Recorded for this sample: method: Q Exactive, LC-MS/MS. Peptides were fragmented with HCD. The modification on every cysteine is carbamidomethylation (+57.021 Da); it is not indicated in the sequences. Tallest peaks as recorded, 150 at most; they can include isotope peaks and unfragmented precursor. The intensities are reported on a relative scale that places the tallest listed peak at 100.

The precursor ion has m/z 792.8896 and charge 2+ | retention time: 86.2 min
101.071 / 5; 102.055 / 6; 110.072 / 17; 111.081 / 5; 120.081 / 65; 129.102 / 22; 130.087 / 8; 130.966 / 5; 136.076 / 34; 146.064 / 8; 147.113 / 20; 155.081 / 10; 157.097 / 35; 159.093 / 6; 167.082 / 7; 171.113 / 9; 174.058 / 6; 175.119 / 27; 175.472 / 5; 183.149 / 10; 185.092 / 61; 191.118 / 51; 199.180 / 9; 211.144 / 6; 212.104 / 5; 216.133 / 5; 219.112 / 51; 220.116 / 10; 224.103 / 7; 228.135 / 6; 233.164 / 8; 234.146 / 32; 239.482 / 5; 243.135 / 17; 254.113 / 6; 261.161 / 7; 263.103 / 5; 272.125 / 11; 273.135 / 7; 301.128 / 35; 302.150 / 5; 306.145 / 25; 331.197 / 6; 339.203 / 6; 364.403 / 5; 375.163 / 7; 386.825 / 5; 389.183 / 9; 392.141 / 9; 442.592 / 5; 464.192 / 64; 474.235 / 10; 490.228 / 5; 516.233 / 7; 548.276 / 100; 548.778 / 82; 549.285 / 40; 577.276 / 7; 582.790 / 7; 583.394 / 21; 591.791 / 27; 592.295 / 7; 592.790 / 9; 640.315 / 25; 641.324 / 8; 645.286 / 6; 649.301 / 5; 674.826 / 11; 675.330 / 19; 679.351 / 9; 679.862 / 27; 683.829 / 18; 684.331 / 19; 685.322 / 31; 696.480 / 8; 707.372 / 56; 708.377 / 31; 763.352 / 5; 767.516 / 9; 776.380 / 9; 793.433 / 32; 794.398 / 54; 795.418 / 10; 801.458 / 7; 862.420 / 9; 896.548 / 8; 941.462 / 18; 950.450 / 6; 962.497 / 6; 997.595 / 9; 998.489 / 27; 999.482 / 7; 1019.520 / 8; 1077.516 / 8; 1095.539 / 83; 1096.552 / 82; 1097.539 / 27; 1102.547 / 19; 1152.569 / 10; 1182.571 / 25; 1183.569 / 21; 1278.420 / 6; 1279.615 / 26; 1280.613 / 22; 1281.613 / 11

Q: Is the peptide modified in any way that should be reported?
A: No, there is none to report.

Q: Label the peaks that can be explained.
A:
147.11,y1 +K
234.15,y2 +S
707.37,y6
941.46,y8 +FS
998.49,y9 +G
1095.54,y10 +P
548.28,y10 2+
1182.57,y11 +S
591.79,y11 2+
1279.62,y12 +P
640.32,y12 2+
683.83,y13 2+ +S
219.11,b2 +AF
306.15,b3 +S
490.23,b5 +PS
129.10,y1-H2O
130.09,y1-NH3
216.13,y2-H2O
776.38,y7-H2O
1077.52,y10-H2O
582.79,y11-H2O 2+
674.83,y13-H2O 2+
675.33,y13-NH3 2+
191.12,a2
155.08,int. PG
157.10,int. SP-CO
167.08,int. SP-H2O
185.09,int. SP
254.11,int. SPS-H2O
272.13,int. SPS
302.15,int. PGF
375.16,int. PYN
389.18,int. SPGF
474.24,int. PYNV
120.08,Imm-F
136.08,Imm-Y
220.12,b2 isotope
548.78,y10 2+ isotope
549.29,y10 2+ 2nd isotope
592.30,y11 2+ isotope
684.33,y13 2+ isotope
708.38,y6 isotope
1183.57,y11 isotope
1280.61,y12 isotope
1281.61,y12 2nd isotope

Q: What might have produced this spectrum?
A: AFSPSPGFSPYNVSK
Conf.: very high
Alternatives: none in contention

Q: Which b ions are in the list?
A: b2, b3 and b5.

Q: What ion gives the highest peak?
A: The peak at m/z 548.276 is y10 2+: the last 10 residues (PGFSPYNVSK), charge 2+.